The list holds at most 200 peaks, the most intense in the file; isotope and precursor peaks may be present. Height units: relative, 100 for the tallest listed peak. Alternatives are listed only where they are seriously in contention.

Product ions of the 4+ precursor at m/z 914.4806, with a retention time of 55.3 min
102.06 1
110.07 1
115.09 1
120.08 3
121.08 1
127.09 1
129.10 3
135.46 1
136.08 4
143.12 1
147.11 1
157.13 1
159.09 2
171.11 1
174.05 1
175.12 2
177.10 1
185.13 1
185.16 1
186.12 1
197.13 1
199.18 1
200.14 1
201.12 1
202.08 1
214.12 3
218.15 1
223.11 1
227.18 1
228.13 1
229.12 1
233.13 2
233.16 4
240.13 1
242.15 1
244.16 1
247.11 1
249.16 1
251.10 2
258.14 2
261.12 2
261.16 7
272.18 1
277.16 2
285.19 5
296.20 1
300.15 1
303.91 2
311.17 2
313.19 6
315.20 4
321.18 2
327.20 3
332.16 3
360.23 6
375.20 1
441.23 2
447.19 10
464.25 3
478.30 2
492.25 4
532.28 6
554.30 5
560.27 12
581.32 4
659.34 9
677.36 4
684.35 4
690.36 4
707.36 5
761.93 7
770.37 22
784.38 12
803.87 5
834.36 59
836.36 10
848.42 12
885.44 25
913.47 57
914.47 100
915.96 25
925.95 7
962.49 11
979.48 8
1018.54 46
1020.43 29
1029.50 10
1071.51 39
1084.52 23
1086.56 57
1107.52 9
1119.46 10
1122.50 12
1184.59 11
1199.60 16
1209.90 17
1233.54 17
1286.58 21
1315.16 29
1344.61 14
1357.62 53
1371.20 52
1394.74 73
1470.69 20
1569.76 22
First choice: VGGVISSSNILNSDYILVEGDKPLLWTTELHER
P(correct): 90%
PTMs: none | Mass error: -0.2 ppm | Explained intensity: 27% | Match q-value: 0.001 | Protein: thiamine diphosphokinase (PPAR00522_LOCUS13791, A0A7S0YIY0) | Protein positions: 365-397 | Order taken from the database: V1-G3, I5-I10, L11-I16, L17-D21, P23-L24, T28-E29, H31-E32
Interpreted peaks: 1394.74 -> y11, 1371.20 -> y23^2+, 1018.54 -> y17^2+, 1071.51 -> y8, 885.44 -> y7, 784.38 -> y6, 1184.59 -> y9, 761.93 -> y12^2+, 313.19 -> b4, 554.30 -> y4, 285.19 -> a4, 136.08 -> immonium Y, 214.12 -> b3, 129.10 -> a2, 327.20 -> internal-GGVI, 175.12 -> y1, 441.23 -> y3, 186.12 -> a3, 102.06 -> immonium E, 110.07 -> immonium H

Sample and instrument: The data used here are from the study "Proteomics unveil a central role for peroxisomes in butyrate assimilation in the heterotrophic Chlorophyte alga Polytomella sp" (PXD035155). Source organism: Polytomella sp. SAG 198.80. Conditions of this sample: strain: SAG 198.80; material: cells; medium: HBP medium with butyrate (1 gC/L); time: exponential growth phase. The digest was prepared with trypsin. Recorded on Q Exactive HF.